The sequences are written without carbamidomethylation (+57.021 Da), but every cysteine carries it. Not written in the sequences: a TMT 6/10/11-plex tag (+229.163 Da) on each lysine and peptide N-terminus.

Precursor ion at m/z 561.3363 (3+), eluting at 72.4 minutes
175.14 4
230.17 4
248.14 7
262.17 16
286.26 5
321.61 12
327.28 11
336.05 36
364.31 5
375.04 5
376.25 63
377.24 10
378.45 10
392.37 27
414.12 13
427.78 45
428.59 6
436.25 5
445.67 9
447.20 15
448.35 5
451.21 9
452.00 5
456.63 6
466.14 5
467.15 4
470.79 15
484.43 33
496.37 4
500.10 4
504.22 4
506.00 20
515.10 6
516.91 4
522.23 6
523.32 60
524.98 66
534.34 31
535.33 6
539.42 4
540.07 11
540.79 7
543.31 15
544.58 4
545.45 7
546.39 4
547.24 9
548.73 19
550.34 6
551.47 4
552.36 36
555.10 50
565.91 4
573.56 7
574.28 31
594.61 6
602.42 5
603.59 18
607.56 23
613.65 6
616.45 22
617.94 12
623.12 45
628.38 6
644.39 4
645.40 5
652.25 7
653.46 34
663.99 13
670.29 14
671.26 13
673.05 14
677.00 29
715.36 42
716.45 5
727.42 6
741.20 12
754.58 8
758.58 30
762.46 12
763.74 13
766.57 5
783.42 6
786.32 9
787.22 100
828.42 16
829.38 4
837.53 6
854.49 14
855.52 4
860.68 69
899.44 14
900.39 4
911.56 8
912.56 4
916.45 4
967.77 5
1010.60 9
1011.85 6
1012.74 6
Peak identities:
175.14,y1
451.21,y3
552.36,y4
715.36,y5
828.42,y6
899.44,y7
670.29,b4
336.05,b4(2+)
783.42,b5
392.37,b5(2+)
854.49,b6
427.78,b6(2+)
484.43,b7(2+)
565.91,b8(2+)
616.45,b9(2+)
673.05,b10(2+)
754.58,b11(2+)
607.56,b9-H2O(2+)
663.99,b10-H2O(2+)
543.31,a3
716.45,y5+i
829.38,y6+i
855.52,b6+i
900.39,y7+i
What it could be:
- RNAVLAIYTIYR, probability 99%
Monoisotopic mass: 1680.9878 Da
Share of listed intensity explained: 27%
Bonds covered: 8 of 11

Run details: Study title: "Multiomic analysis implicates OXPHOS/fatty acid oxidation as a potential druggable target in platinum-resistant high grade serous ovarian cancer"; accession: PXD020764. Source organism: Homo sapiens. Cell lysates digested, acetyl-lysine peptides enriched with an antibody, TMT-10plex labelled with a pooled bridge channel, analysed by LC-MS/MS on an Orbitrap Fusion. Digest: trypsin. The instrument in this experiment was Orbitrap Fusion; ions were fragmented by CID. Expect fragment mass errors of up to 0.5 m/z.